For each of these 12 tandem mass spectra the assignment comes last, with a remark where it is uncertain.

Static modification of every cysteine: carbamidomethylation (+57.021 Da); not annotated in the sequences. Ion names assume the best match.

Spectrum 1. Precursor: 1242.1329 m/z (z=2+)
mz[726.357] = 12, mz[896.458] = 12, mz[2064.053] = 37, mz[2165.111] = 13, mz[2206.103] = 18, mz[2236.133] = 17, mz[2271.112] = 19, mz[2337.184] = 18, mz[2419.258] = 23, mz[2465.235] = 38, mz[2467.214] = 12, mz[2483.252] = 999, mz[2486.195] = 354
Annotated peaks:
726.357: b6
896.458: b8
2064.053: b19
2165.111: b20
2236.133: b21
2271.112: y21
2337.184: b22
2483.252: parent
First choice: VIHDNFGIVEGLM(+15.99)TTVHAITATQ
Posterior probability: 90%
Alternatives: none
Precursor mass error: -0.5 ppm
Explained intensity: 72%
Measured neutral mass: 2482.251 Da
Peptide ends: one end was not made by the enzyme
Order not shown by the fragments: V1-I2, H3-F6, G7-I8, V9-I19

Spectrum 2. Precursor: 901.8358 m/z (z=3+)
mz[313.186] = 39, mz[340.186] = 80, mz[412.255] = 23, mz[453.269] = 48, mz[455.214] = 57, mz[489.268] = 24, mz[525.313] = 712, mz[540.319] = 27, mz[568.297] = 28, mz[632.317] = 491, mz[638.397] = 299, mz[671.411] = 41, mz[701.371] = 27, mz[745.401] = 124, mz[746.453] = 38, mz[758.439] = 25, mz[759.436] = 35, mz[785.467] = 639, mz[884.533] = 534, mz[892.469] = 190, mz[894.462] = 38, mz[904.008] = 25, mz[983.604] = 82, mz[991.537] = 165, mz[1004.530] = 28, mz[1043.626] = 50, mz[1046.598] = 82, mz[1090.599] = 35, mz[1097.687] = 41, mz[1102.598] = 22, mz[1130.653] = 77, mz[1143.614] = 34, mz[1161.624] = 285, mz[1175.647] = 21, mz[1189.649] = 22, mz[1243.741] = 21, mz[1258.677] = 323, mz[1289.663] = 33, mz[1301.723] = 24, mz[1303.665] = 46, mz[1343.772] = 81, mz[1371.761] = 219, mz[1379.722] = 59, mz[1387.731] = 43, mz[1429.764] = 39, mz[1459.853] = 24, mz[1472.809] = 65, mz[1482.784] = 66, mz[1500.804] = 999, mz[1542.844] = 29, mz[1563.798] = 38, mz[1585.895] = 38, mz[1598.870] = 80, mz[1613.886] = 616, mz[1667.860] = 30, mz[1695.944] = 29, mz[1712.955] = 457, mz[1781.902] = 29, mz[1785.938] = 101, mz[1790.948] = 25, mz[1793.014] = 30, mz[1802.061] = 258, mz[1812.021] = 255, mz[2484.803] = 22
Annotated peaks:
313.186: b3
340.186: internal PIE
412.255: b4
453.269: internal PIEL
455.214: internal DPIE
632.317: y5
745.401: y6
892.469: y7
991.537: y8
1046.598: b10
1090.599: y9
1143.614: b11-18
1161.624: b11
1258.677: b12
1343.772: a13
1371.761: b13
1472.809: a14
1482.784: b14-18
1500.804: b14
1585.895: a15
1613.886: b15
1712.955: b16
1812.021: b17
First choice: AQLVVIAHDVDPIELVVFLP(+15.99)ALCR
Posterior probability: 70%
Alternatives: something unlisted - 30%
Measured neutral mass: 2702.486 Da

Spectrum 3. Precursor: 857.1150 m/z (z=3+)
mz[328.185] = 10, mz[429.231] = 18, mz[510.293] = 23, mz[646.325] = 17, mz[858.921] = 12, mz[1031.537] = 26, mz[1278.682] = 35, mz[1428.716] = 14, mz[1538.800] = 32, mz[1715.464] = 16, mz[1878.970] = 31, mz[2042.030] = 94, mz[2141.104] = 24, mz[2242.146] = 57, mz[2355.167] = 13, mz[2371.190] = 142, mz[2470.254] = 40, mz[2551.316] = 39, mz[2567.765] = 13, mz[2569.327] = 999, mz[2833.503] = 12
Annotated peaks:
328.185: b3
429.231: b4
510.293: b5-18
646.325: y11^2
1031.537: y9
1278.682: b11
1428.716: y12
1538.800: b13
1878.970: y16
2042.030: y17
2141.104: y18
2242.146: y19
2371.190: y20
2470.254: y21
2569.327: parent
First choice: VVETVYTHVLHPYPTQITQSEK
Posterior probability: 90%
Alternatives: none
Precursor mass error: +0.3 ppm
Explained intensity: 94%
Source protein: Dolichyl-diphosphooligosaccharide--protein glycosyltransferase subunit 1 (Rpn1, Q91YQ5)
Measured neutral mass: 2568.323 Da
Peptide ends: one end was not made by the enzyme
Order not shown by the fragments: T7-L10, P12-Y13, P14-K22

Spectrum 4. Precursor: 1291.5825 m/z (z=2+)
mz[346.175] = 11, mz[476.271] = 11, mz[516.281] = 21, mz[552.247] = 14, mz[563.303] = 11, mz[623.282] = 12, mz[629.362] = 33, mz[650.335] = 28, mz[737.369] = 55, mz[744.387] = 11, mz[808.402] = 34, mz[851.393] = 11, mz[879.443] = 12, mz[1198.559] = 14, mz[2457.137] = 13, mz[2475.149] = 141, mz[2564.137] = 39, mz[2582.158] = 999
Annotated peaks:
476.271: y4
563.303: y5
650.335: y6
737.369: y7
808.402: y8
879.443: y9
2582.158: parent
First choice: LCYVALDFEQEM(+31.99)ATAASSSSLEK
Posterior probability: 35%
Alternatives: something unlisted - 65%
Measured neutral mass: 2581.150 Da

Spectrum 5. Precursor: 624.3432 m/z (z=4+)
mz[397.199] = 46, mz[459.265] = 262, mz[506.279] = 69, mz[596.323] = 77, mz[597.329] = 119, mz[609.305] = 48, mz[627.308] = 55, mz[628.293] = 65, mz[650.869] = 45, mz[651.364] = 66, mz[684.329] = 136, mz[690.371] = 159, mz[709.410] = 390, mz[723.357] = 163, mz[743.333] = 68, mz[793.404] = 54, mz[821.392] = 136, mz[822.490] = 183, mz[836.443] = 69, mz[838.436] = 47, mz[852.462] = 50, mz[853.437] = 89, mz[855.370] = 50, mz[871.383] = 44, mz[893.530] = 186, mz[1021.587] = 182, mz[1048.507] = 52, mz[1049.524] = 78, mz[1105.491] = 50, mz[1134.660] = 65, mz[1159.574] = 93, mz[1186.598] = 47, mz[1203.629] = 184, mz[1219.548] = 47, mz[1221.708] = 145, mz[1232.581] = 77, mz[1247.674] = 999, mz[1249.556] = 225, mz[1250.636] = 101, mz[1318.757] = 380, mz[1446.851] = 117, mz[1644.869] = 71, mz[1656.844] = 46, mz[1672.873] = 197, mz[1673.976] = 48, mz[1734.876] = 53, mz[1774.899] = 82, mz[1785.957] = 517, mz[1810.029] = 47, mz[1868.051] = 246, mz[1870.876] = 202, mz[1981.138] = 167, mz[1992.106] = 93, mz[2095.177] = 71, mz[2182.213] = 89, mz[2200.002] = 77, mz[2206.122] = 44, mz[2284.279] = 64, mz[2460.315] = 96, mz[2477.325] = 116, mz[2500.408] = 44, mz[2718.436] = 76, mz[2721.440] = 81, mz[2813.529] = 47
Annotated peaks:
459.265: y4
596.323: y5
627.308: b6
650.869: y12-18^2
651.364: y12-17^2
684.329: b7
709.410: y6
821.392: b8
822.490: y7
893.530: y8
1021.587: y9
1048.507: b10
1159.574: b11-17
1221.708: y11
1247.674: parent^2
1318.757: y12
1446.851: y13
1644.869: a16
1672.873: b16
1673.976: y15
1785.957: b17
1868.051: y17
1981.138: y18
2095.177: y19
2182.213: y20
First choice: QT(-18.01)TSNLGHLNKPSIQALIHGLNR
Posterior probability: 30%
Alternatives: QTT(-18.01)SNLGHLNKPSIQALIHGLNR - 30%; QTTS(-18.01)NLGHLNKPSIQALIHGLNR - 20%; something unlisted - 20%
These differ only in where the modification sits.
Source protein: 26S proteasome non-ATPase regulatory subunit 14 (Psmd14, O35593)
Measured neutral mass: 2493.344 Da

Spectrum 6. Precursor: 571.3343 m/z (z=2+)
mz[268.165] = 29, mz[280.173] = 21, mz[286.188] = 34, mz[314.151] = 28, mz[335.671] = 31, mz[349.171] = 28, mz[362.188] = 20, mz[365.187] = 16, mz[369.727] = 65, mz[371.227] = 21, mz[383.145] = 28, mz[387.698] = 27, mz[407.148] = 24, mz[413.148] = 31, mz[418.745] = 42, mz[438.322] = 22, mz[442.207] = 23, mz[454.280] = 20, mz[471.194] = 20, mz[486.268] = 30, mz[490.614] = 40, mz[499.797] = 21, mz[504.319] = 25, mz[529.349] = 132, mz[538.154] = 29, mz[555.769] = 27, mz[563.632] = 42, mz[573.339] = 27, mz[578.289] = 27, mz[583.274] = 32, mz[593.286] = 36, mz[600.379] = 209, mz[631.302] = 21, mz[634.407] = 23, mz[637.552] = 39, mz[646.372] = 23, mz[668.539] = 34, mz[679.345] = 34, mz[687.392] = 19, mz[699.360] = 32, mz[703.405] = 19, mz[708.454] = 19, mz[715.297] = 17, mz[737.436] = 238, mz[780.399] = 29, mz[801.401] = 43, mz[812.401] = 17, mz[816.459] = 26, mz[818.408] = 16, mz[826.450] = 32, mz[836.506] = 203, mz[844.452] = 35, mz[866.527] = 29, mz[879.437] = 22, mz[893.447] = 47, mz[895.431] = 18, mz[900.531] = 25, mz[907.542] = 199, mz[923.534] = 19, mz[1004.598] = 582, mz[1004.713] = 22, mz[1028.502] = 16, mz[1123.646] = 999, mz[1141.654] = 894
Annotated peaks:
268.165: internal PAV
335.671: b7^2
454.280: y9^2
529.349: y5
600.379: y6
737.436: y7
836.506: y8
907.542: y9
1004.598: y10
1141.654: parent
First choice: HPAVHAGILAR
Posterior probability: 99%
Alternatives: none
Precursor mass error: +2.1 ppm
Explained intensity: 51%
Source protein: Bifunctional purine biosynthesis protein ATIC (Atic, Q9CWJ9)
Measured neutral mass: 1140.654 Da
Peptide ends: one end was not made by the enzyme
Order not shown by the fragments: I8-R11

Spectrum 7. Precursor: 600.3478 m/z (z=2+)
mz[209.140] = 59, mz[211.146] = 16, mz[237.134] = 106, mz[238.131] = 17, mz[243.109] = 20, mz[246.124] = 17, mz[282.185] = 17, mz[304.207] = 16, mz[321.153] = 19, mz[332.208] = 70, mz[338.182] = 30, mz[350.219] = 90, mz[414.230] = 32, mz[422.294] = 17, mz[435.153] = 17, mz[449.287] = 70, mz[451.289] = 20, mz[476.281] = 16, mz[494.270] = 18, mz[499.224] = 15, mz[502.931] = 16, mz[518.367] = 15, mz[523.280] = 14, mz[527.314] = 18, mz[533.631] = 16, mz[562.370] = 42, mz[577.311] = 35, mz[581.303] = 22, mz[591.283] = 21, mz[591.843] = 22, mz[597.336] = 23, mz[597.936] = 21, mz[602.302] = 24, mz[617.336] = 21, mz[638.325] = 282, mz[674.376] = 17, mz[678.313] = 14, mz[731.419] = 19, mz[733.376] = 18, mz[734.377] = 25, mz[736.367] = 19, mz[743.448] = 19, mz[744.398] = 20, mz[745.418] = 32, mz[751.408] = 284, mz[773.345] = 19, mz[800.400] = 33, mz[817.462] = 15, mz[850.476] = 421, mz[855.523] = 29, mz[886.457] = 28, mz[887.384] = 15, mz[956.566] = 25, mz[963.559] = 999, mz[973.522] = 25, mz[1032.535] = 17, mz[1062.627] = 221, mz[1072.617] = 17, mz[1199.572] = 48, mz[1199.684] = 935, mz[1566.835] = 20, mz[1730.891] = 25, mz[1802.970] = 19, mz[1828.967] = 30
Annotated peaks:
209.140: a2
237.134: b2
321.153: y2-17
332.208: b3-18
338.182: y2
350.219: b3
449.287: b4
494.270: y4
562.370: b5
581.303: y5
638.325: y6
734.377: y7-17
751.408: y7
850.476: y8
963.559: y9
1062.627: y10
1199.684: parent
First choice: HVLVLGSGVYR
Posterior probability: 99%
Alternatives: none
Precursor mass error: -1.0 ppm
Explained intensity: 79%
Source protein: Multifunctional protein CAD (Cad, B2RQC6)
Measured neutral mass: 1198.681 Da
Peptide ends: one end was not made by the enzyme
Order not shown by the fragments: G8-V9, Y10-R11

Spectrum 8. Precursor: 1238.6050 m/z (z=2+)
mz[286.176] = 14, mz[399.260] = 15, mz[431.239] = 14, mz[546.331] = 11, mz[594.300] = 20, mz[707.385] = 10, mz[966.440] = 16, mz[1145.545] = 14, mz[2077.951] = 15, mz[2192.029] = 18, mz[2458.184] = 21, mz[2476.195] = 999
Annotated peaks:
286.176: b3
399.260: b4
431.239: y3
546.331: b5
594.300: y4
707.385: y5
1145.545: y20^2
2077.951: y18
2476.195: parent
First choice: SVVIFSGEGSDELTQGYIYFHK
Posterior probability: 90%
Alternatives: none
Precursor mass error: -0.1 ppm
Explained intensity: 95%
Source protein: Asparagine synthetase [glutamine-hydrolyzing] (Asns, Q61024)
Measured neutral mass: 2475.195 Da
Peptide ends: one end was not made by the enzyme
Order not shown by the fragments: S1-V2, S6-Y17, F20-K22

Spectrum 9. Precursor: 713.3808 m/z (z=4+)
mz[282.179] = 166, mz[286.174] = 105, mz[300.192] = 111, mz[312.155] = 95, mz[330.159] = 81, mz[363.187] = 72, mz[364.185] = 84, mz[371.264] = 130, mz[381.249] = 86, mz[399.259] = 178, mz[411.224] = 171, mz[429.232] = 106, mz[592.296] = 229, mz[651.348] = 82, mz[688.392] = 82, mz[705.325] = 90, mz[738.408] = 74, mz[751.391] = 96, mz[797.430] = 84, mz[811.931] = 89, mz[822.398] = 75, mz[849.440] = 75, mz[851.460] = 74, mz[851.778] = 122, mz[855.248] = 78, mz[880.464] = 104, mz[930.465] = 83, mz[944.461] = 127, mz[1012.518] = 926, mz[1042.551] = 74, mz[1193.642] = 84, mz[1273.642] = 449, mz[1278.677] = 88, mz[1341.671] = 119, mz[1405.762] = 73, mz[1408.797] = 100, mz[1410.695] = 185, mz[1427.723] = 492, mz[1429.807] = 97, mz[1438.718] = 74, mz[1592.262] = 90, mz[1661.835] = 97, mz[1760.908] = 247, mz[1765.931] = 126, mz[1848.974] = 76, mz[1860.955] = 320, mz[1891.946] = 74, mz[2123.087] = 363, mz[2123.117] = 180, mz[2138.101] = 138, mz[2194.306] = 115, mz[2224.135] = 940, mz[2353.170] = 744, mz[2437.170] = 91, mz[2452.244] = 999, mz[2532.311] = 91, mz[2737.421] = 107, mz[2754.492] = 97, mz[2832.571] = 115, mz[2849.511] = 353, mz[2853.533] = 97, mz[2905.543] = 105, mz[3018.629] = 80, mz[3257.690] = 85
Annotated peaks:
282.179: b3-18
286.174: internal SVV
300.192: b3
363.187: y3
364.185: internal TVY
371.264: a4
381.249: b4-18
399.259: b4
429.232: internal VVET
592.296: y5
651.348: internal PT(-18.01)QITQ
811.931: y14^2
880.464: y15^2
1012.518: y17^2
1273.642: y11
1410.695: y12
1860.955: y16
2123.087: y18
2224.135: y19
2353.170: y20
2452.244: y21
2737.421: y24
First choice: ISVVVETVYTHVLHPYPT(-18.01)QITQSEK
Posterior probability: 80%
Alternatives: something unlisted - 20%
Measured neutral mass: 2849.494 Da

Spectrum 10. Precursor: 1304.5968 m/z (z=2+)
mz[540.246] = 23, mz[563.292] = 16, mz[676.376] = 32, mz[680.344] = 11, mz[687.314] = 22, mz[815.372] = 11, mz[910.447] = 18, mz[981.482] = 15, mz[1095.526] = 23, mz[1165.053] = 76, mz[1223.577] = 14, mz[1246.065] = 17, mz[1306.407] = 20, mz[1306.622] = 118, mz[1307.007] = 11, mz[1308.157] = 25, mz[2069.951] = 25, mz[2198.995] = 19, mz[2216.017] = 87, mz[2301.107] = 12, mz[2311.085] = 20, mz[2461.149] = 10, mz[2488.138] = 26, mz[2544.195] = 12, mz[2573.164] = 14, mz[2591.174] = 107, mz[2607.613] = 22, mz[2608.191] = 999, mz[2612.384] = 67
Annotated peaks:
540.246: y4
563.292: b6
676.376: b7
687.314: y5
815.372: y6
910.447: b9
981.482: b10
1095.526: b11
1165.053: b23^2
1223.577: b13
2198.995: b22-17
2216.017: b22
2311.085: b23-18
2608.191: parent
First choice: HTGPGILSM(+15.99)ANAGPNTNGSQFFICT
Posterior probability: 90%
Alternatives: none
Precursor mass error: -2.1 ppm
Explained intensity: 73%
Source protein: Peptidyl-prolyl cis-trans isomerase A (Ppia, P17742)
Measured neutral mass: 2607.179 Da
Peptide ends: one end was not made by the enzyme
Order not shown by the fragments: H1-I6, S8-M9, A12-G13, P14-S19, C24-T25

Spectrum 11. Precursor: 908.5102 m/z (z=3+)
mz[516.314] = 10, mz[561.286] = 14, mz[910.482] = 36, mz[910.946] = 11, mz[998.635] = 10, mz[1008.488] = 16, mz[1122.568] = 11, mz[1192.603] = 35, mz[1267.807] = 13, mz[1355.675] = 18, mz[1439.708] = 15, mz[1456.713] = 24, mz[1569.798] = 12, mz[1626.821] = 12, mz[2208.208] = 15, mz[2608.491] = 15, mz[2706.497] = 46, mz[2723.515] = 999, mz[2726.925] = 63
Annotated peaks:
516.314: y5
561.286: b10^2
998.635: y9
1008.488: b9
1192.603: b11
1267.807: y12
1355.675: b12
1456.713: b13
1569.798: b14
1626.821: b15
2208.208: b20
2608.491: y24
2723.515: parent
First choice: N(+0.98)GQTREHALLAYTLGVKQLIVGVNK
Posterior probability: 80%
Alternatives: something unlisted - 20%
Measured neutral mass: 2722.509 Da

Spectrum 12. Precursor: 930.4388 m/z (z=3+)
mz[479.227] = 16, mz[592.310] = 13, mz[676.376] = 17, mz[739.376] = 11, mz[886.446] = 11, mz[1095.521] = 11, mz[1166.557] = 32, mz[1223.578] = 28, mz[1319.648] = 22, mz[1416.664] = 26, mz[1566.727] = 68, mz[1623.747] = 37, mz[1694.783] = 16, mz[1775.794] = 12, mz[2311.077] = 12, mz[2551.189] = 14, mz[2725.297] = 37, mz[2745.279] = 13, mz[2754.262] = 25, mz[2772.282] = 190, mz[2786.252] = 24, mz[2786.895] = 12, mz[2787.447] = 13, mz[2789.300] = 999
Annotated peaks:
479.227: y4
592.310: y5
676.376: b7
739.376: y6
886.446: y7
1095.521: b11
1166.557: b12
1223.578: b13
1416.664: b15-18
1566.727: y14
1623.747: y15
1694.783: y16
1775.794: b19
2311.077: b23
2551.189: y25
2789.300: parent
First choice: HTGPGILSM(+15.99)ANAGPNT(-18.01)NGSQFFICTAK
Posterior probability: 20%
Alternatives: HTGPGILSM(+15.99)ANAGPNTNGS(-18.01)QFFICTAK - 15%; something unlisted - 65%
These differ only in where the modification sits.
Measured neutral mass: 2788.295 Da

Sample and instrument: Taxon: Mus musculus. Peptides were produced with trypsin as the protease. Tandem mass spectra were obtained on timsTOF Pro. Note that fragments of known charge are reported as if singly charged.